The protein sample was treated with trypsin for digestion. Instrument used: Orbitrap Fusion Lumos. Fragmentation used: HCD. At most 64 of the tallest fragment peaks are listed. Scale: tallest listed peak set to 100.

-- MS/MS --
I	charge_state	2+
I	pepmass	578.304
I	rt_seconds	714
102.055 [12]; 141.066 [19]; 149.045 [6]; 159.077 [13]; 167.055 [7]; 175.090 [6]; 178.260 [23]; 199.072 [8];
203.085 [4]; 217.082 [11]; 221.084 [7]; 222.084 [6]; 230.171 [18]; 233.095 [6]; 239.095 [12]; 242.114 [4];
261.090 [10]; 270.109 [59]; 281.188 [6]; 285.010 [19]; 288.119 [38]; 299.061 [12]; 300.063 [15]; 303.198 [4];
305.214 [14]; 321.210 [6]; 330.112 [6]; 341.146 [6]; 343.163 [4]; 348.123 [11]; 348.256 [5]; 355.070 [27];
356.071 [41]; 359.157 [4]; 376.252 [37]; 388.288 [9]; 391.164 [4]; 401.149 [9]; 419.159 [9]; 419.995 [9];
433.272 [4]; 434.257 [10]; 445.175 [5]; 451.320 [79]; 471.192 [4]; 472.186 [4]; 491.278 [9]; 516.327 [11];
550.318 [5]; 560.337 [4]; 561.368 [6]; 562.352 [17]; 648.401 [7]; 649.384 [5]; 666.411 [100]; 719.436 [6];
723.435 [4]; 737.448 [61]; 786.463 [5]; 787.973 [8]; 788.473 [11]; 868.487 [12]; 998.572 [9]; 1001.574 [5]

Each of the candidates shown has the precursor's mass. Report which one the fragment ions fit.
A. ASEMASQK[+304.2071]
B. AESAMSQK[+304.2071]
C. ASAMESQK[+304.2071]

A

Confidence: 0.99
What each peak is:
451.32 → y1+
666.41 → y3+
737.45 → y4+
868.49 → y5+
159.08 → b2+
288.12 → b3+
419.16 → b4+
561.37 → y2-H2O+
562.35 → y2-NH3+
648.40 → y3-H2O+
649.38 → y3-NH3+
719.44 → y4-H2O+
141.07 → b2-H2O+
270.11 → b3-H2O+
401.15 → b4-H2O+
472.19 → b5-H2O+
391.16 → a4+
175.09 → internal-MA-CO
199.07 → internal-SE-H2O
203.09 → internal-MA
217.08 → internal-SE
233.10 → internal-EM-CO
261.09 → internal-EM
330.11 → internal-SEM-H2O
348.12 → internal-SEM
102.06 → E immonium
305.21 → tag ion